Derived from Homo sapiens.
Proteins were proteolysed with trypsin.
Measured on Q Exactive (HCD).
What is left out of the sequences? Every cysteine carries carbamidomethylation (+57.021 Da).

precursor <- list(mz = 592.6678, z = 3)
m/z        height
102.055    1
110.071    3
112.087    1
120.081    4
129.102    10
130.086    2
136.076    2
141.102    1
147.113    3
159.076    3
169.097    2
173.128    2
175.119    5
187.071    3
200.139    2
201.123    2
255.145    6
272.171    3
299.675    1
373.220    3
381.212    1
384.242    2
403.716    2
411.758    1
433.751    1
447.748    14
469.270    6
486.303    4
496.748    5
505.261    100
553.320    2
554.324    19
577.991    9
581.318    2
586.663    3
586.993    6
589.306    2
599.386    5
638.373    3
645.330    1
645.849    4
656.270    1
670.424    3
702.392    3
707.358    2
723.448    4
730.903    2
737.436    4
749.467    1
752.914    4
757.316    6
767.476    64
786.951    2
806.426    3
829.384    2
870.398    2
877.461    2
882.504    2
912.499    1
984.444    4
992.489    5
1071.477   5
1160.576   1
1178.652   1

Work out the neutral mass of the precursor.
Take the m/z, subtract 1.00728, multiply what remains by 3, and you get 1774.982 Da.

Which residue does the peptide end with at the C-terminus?
It is arginine (R).

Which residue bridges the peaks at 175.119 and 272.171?
The gap amounts to 97.052; the matching residue is proline (P) at residue mass 97.053.

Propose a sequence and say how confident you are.
DAVRRPQADPALLTPR
Estimated confidence: 0.99

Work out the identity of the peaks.
112.087 -> imm(R-NH3), 141.102 -> internal PA-CO, 159.076 -> a2, 169.097 -> internal PA, 175.119 -> y1, 187.071 -> b2, 255.145 -> y2-NH3, 272.171 -> y2, 299.675 -> b5²⁺, 373.220 -> y3, 384.242 -> y7²⁺, 403.716 -> b7-NH3²⁺, 447.748 -> b8²⁺, 486.303 -> y4, 496.748 -> b9-NH3²⁺, 505.261 -> b9²⁺, 554.324 -> y15³⁺, 581.318 -> b5-NH3, 586.663 -> parent-H2O³⁺, 586.993 -> parent-NH3³⁺, 589.306 -> b11²⁺, 599.386 -> y5, 645.849 -> b12²⁺, 670.424 -> y6, 702.392 -> b13²⁺, 749.467 -> y7-H2O, 752.914 -> b14²⁺, 767.476 -> y7, 786.951 -> y14-NH3²⁺, 806.426 -> b7-NH3, 877.461 -> b8-NH3, 882.504 -> y8, 992.489 -> b9-NH3, 1160.576 -> b11-NH3, 1178.652 -> y11